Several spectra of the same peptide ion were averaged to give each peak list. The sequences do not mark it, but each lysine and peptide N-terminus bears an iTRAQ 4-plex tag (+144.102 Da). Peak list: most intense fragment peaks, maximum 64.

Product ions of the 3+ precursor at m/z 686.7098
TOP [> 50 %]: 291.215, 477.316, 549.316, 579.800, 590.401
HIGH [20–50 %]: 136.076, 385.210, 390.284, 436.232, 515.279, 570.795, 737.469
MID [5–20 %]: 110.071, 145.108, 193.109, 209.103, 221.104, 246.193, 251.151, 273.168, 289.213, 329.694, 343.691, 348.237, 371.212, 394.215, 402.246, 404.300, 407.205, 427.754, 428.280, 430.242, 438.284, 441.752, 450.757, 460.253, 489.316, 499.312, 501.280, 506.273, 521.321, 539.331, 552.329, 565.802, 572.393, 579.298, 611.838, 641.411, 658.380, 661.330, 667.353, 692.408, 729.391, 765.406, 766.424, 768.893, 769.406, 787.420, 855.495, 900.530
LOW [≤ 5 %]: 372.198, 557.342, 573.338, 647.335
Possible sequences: {"QYLHTLEEYFLSVK": "firm"}
PTMs: only the fixed ones | Molecular formula: C92[13C]6H148N20[15N]2O26 | Monoisotopic mass: 2057.1077 Da
Ion assignments: 110.071 imm H, 136.076 imm Y, 145.108 whole tag, 251.151 LH internal, 273.168 b1, 291.215 y1, 343.691 b4++, 385.210 b5-H2O++, 390.284 y2, 394.215 b5++, 436.232 b2, 441.752 b6-H2O++, 450.757 b6++, 477.316 y3, 506.273 b7-H2O++, 515.279 b7++, 521.321 a3, 549.316 b3, 570.795 b8-H2O++, 572.393 y4-H2O, 579.800 b8++, 590.401 y4, 661.330 b9++, 737.469 y5, 769.406 b5-H2O, 787.420 b5

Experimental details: The sample was prepared from Plasmodium falciparum. Fragmentation = HCD.